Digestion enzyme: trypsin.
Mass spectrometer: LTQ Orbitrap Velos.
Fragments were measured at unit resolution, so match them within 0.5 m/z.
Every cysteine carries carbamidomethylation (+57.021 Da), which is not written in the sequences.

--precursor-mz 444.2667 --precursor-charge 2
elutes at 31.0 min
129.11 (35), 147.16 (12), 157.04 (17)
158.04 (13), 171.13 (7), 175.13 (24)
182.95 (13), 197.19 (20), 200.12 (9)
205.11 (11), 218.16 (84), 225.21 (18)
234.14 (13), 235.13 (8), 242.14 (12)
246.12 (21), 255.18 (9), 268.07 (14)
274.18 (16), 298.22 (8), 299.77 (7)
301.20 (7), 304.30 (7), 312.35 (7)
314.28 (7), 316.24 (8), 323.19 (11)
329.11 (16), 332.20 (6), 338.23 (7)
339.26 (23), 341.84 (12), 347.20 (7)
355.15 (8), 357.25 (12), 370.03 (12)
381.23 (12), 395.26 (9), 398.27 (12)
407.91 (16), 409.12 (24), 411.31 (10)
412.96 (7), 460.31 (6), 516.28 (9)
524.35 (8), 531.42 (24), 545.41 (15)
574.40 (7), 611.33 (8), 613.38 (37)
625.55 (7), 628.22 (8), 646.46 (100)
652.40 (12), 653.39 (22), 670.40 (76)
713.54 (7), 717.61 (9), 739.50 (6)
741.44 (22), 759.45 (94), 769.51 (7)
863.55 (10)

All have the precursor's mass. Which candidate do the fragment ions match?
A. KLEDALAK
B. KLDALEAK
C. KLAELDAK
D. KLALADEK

B
Ion types: b and y; matched: 8 for A, 12 for B, 8 for C and 6 for D.

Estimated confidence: high, 99%
Marked peaks: 129.11 [y1-H2O], 147.16 [y1], 200.12 [y2-H2O], 218.16 [y2], 225.21 [b2-NH3], 242.14 [b2], 329.11 [y3-H2O or a3], 339.26 [b3-H2O], 347.20 [y3], 357.25 [b3], 411.31 [b4-NH3], 460.31 [y4], 524.35 [b5-NH3], 531.42 [y5], 646.46 [y6], 652.40 [b6-H2O], 653.39 [b6-NH3], 670.40 [b6], 713.54 [a7], 741.44 [b7], 759.45 [y7]